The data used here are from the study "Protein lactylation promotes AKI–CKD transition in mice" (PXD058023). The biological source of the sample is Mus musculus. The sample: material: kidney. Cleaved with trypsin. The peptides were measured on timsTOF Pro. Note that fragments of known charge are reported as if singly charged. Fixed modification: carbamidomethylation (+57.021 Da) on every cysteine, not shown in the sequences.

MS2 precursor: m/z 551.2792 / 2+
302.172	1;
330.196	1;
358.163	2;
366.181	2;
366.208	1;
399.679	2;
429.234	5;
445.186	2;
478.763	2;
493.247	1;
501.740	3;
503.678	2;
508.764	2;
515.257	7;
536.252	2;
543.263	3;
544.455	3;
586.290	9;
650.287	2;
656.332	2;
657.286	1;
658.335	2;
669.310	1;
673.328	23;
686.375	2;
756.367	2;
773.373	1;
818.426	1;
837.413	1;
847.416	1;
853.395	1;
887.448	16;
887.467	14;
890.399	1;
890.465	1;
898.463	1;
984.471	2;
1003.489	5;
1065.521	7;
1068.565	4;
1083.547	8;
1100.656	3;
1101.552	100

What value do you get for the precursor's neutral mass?
Evaluating 2 × (m/z − 1.00728) gives 1100.544 Da.

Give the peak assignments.
ion	m/z
b(3)	429.234
y(9)(2+)	501.740
y(5)	515.257
y(6)	586.290
b(6)	658.335
y(7)	673.328
b(7)	773.373
y(8)	887.467
y(9)-18	984.471
prec	1101.552

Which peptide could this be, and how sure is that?
- VDK[hydroxyisobutyryl]SAADGPR (0.90)

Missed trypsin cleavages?
Count: 0.

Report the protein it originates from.
Phenylalanine--tRNA ligase alpha subunit (Farsa, Q8C0C7), residues 115 to 124 (other genes whose proteins hold it: 1).